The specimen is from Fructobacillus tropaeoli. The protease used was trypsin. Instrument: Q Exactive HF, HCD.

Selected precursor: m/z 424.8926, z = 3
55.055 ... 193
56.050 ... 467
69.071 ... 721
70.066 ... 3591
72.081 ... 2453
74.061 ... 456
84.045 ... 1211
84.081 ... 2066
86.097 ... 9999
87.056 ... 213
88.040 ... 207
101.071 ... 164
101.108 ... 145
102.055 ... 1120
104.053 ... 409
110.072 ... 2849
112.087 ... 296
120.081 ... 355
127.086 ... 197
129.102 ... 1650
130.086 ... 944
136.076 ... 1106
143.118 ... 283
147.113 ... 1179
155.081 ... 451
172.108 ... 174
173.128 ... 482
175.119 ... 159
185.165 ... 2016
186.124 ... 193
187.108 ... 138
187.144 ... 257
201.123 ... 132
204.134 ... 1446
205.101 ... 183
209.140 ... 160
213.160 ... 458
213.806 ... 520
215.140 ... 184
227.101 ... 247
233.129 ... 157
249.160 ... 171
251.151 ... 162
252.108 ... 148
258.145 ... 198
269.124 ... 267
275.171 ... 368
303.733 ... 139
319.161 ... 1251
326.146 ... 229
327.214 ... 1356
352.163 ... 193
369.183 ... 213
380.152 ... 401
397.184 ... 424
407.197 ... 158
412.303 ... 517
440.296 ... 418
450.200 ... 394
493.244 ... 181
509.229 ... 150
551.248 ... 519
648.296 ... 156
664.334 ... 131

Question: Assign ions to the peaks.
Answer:
- y1 +K, 147.113
- y1++, 74.061
- y2 +G, 204.134
- y3 +N[Deamidated], 319.161
- y4 +M, 450.200
- y5 +T, 551.248
- y6 +I, 664.334
- b2 +LV, 213.160
- y1-H2O, 129.102
- y1-NH3, 130.086
- y2-H2O, 186.124
- y2-NH3, 187.108
- a2, 185.165
- PG-CO internal, 127.086
- PG internal, 155.081
- IT-CO internal, 187.144
- IT internal, 215.140
- PGN internal, 269.124
- PGNG internal, 326.146
- PGNGA internal, 397.184
- immonium P, 70.066
- immonium V, 72.081
- immonium K-NH3, 84.081
- immonium L/I, 86.097
- immonium N, 87.056
- immonium K, 101.108
- immonium M, 104.053

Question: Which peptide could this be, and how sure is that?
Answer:
  LVPGNGAITMN[Deamidated]GK [firm, 99%]